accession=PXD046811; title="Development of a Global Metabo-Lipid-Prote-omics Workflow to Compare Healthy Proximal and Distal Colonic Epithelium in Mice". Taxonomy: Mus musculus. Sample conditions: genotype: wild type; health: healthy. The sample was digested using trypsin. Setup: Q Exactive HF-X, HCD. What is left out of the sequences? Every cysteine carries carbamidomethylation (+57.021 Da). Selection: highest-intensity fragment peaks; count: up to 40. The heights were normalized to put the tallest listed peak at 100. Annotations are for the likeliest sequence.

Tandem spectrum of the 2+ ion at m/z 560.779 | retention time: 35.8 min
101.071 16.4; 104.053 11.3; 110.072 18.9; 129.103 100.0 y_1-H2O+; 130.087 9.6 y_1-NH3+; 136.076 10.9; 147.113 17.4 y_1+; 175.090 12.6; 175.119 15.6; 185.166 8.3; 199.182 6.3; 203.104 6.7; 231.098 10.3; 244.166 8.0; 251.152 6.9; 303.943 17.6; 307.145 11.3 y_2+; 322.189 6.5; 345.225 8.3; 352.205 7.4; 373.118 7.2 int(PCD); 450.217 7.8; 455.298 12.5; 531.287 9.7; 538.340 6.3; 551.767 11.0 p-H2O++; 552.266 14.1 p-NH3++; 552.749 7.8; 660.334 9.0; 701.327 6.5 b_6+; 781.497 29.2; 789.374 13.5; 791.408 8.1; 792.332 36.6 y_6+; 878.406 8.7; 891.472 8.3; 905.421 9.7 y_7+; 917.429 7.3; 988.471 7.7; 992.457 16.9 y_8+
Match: KSLPCDICK
Assignment confidence: 0.99
PTMs: only the fixed ones; Molecular formula: C46H81N13O15S2; Calculated mass: 1119.5417 Da; Cleavages seen: 6 of 8; Protein match: Prosaposin (Psap, Q61207); Location: 59-67; Neutral mass: 1119.543 Da; Residues whose order the peaks leave open: P4-D6